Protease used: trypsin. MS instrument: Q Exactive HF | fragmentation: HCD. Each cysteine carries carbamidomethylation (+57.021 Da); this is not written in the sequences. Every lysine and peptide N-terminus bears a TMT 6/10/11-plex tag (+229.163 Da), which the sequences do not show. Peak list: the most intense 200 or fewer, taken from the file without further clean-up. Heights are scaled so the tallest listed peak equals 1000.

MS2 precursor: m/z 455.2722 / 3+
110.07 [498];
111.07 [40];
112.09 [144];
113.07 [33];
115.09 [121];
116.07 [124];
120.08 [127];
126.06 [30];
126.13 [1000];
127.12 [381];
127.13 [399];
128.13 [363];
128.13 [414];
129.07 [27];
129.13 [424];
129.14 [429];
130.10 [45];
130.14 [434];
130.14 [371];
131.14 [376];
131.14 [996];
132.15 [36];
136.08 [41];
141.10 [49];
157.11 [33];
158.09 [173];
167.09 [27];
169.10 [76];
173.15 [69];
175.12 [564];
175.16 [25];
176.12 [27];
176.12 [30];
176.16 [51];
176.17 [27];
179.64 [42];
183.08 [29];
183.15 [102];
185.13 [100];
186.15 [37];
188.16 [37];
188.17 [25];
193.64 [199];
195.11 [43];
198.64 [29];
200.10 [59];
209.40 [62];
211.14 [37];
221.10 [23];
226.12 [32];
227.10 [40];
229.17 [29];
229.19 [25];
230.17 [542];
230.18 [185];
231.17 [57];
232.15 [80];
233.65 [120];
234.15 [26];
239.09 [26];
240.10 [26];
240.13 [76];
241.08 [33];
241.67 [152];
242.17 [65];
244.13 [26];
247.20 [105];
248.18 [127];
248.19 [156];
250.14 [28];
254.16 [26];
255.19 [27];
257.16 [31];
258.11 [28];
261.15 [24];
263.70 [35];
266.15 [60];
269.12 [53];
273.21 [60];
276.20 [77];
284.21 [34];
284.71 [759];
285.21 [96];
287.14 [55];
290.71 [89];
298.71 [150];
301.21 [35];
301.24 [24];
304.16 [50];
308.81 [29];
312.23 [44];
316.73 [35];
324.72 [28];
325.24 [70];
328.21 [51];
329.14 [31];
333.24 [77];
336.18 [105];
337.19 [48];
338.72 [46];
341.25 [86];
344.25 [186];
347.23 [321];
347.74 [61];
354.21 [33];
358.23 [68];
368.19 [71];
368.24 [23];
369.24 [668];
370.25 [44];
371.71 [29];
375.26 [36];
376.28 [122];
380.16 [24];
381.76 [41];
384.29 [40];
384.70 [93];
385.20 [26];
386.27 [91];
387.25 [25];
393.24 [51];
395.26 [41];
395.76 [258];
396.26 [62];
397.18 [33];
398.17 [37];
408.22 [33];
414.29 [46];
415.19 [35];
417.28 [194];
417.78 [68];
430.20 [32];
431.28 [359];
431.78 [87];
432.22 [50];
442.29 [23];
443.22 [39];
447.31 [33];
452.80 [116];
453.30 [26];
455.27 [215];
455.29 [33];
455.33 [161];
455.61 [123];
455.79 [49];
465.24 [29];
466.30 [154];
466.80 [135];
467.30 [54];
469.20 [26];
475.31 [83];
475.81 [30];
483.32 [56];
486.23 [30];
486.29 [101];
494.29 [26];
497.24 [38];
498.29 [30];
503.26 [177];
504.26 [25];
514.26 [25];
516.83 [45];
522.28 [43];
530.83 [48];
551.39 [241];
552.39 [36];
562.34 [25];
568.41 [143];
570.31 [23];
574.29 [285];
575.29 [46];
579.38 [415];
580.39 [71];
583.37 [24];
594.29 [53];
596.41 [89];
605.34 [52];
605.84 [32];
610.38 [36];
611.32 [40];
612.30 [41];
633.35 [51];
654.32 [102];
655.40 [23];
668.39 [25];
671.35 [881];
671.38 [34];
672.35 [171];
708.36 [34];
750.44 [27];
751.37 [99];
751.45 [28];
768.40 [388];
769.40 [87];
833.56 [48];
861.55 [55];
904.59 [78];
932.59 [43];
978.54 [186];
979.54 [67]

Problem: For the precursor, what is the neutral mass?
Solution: Subtract 1.00728 from the m/z and multiply the result by 3: 1362.795 Da.

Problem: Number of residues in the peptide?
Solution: 10 residues in total.

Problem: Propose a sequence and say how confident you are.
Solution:
* RPLPPAAQER (99%)

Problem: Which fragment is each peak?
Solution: 112.09 (R-17 immonium), 126.13 (reporter), 127.12 (reporter), 127.13 (reporter), 128.13 (reporter), 128.13 (reporter), 129.13 (reporter), 129.14 (reporter), 130.14 (reporter), 130.14 (reporter), 131.14 (reporter), 131.14 (reporter), 132.15 (reporter iso1), 141.10 (internal-PA-28), 157.11 (y1-18), 158.09 (y1-17), 169.10 (internal-PA), 175.12 (y1), 176.12 (y1 iso1), 183.15 (internal-PL-28), 193.64 (b1^2), 195.11 (internal-PP), 200.10 (internal-AQ), 211.14 (internal-PL), 230.17 (tag ion), 231.17 (tag ion iso1), 233.65 (b2-17^2), 234.15 (b2-17^2 iso1), 240.10 (internal-QE-18), 240.13 (internal-PAA), 242.17 (b2^2), 258.11 (internal-QE), 266.15 (internal-PPA), 287.14 (y2-17), 298.71 (b3^2), 304.16 (y2), 329.14 (internal-AQE), 336.18 (y6^2), 337.19 (internal-PPAA), 338.72 (b4-17^2), 347.23 (b4^2), 347.74 (b4^2 iso1), 368.19 (internal-PAAQ), 384.70 (y7^2), 385.20 (y7^2 iso1), 386.27 (b1), 395.76 (b5^2), 396.26 (b5^2 iso1), 415.19 (y3-17), 431.28 (b6^2), 431.78 (b6^2 iso1), 432.22 (y3), 455.27 (p^3), 455.61 (p^3 iso1), 465.24 (internal-PPAAQ), 466.30 (b2-17), 467.30 (b2-17 iso1), 483.32 (b2), 486.23 (y4-17), 497.24 (internal-PAAQE), 503.26 (y4), 504.26 (y4 iso1), 530.83 (b8^2), 568.41 (a3), 574.29 (y5), 575.29 (y5 iso1), 579.38 (b3-17), 580.39 (b3-17 iso1), 594.29 (internal-PPAAQE), 596.41 (b3), 654.32 (y6-17), 671.35 (y6), 672.35 (y6 iso1), 751.37 (y7-17), 768.40 (y7), 769.40 (y7 iso1), 833.56 (a6), 861.55 (b6), 904.59 (a7), 932.59 (b7), 978.54 (y9), 979.54 (y9 iso1)

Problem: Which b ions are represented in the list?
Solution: b1, b2, b3, b4, b5, b6, b7 and b8.

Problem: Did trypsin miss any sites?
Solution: None were missed.

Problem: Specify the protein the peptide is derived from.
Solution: Thymidylate synthase (TYMS, P04818), residues 11 to 20.

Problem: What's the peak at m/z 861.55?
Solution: At m/z 861.55: b6, corresponding to the first 6 residues (RPLPPA), charge 1+.